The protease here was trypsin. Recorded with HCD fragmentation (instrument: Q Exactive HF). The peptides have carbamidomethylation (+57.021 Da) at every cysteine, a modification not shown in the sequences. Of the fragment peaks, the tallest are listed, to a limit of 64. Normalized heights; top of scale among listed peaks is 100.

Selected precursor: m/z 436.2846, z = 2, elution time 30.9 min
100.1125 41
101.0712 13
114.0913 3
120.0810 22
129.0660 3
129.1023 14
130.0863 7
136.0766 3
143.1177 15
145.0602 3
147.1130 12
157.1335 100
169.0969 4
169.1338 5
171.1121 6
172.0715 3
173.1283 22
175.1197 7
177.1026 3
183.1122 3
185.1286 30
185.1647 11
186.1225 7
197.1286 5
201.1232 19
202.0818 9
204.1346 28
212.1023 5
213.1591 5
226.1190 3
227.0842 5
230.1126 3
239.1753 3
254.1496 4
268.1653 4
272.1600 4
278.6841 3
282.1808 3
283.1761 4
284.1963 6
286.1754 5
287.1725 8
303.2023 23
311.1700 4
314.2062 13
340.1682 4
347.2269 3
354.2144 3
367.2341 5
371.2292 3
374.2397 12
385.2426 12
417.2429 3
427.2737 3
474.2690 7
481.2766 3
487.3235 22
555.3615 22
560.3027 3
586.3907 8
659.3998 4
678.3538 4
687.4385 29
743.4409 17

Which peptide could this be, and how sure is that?
1. AITVLAVGK	99%

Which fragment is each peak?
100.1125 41 n/a
101.0712 13 n/a
114.0913 3 n/a
120.0810 22 n/a
129.0660 3 n/a
129.1023 14 y1-18
130.0863 7 y1-17
136.0766 3 n/a
143.1177 15 int. AV-28
145.0602 3 n/a
147.1130 12 y1
157.1335 100 a2
169.0969 4 n/a
169.1338 5 n/a
171.1121 6 int. AV
172.0715 3 n/a
173.1283 22 int. TV-28
175.1197 7 n/a
177.1026 3 n/a
183.1122 3 int. TV-18
185.1286 30 b2
185.1647 11 int. VL-28
186.1225 7 y2-18
197.1286 5 n/a
201.1232 19 int. TV
202.0818 9 n/a
204.1346 28 y2
212.1023 5 n/a
213.1591 5 int. VL
226.1190 3 n/a
227.0842 5 n/a
230.1126 3 n/a
239.1753 3 n/a
254.1496 4 n/a
268.1653 4 b3-18
272.1600 4 n/a
278.6841 3 n/a
282.1808 3 n/a
283.1761 4 n/a
284.1963 6 int. VLA
286.1754 5 b3
287.1725 8 n/a
303.2023 23 y3
311.1700 4 n/a
314.2062 13 int. ITV
340.1682 4 n/a
347.2269 3 n/a
354.2144 3 n/a
367.2341 5 b4-18
371.2292 3 n/a
374.2397 12 y4
385.2426 12 b4
417.2429 3 n/a
427.2737 3 prec-18^2
474.2690 7 n/a
481.2766 3 n/a
487.3235 22 y5
555.3615 22 n/a
560.3027 3 n/a
586.3907 8 y6
659.3998 4 n/a
678.3538 4 n/a
687.4385 29 y7
743.4409 17 n/a

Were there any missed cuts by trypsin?
No.